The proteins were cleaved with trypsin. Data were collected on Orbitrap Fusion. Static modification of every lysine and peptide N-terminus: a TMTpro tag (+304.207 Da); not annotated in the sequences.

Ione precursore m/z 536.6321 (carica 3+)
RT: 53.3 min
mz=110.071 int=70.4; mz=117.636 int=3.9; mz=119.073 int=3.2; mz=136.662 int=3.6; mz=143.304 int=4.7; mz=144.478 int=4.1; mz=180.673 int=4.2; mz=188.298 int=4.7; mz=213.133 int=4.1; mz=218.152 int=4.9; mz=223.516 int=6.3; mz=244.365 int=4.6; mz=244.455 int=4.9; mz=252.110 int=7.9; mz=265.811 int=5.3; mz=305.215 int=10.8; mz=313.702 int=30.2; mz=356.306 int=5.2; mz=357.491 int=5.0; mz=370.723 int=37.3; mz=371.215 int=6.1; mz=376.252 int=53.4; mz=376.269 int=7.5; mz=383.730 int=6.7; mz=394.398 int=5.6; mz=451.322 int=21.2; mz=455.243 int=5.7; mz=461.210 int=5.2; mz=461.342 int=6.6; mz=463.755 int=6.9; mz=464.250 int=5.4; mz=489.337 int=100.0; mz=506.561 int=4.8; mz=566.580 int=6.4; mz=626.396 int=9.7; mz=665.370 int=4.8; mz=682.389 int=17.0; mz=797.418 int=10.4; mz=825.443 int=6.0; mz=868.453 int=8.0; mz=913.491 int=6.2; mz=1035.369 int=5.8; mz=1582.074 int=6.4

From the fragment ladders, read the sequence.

Precursor: m/z 536.6321; charge: 3+; neutral mass: 1606.874 Da.

y series (read from the C-terminus; start 19.018, water plus a proton):
y1 451.322: +432.304 = K(+304.21)
y3 682.389: +231.067 = a gap that fits C + Q (order open)
y4 797.418: +115.029 = D
y5 868.453: +71.035 = A
Mass difference, last y ion to MH+: 739.43 = unidentified residues

b series, N-terminal end first, starting from the mass of a proton (1.007):
b1 376.252: +375.245 = A with the terminal +304.21
b2 489.337: +113.085 = L/I
b3 626.396: +137.059 = H

Across the two ladders, b 626.396 to the complement of y 868.453: 114.04 = N

These steps get as far as ALHNAD<231.067>K, leaving the gaps open. L stands for leucine or isoleucine, which have the same mass.

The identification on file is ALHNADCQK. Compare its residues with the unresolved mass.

CQ weighs 231.068, for the gap of 231.067.
Calculated mass 1606.875 Da; observed 1606.874 Da.

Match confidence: 99%
Fragment assignments: 110.071 -> immonium H, 252.110 -> internal HN, 305.215 -> intact tag, 313.702 -> b3²⁺, 370.723 -> b4²⁺, 376.252 -> b1, 451.322 -> y1, 455.243 -> b6-NH3²⁺, 461.342 -> a2, 463.755 -> b6²⁺, 489.337 -> b2, 626.396 -> b3, 682.389 -> y3, 797.418 -> y4, 868.453 -> y5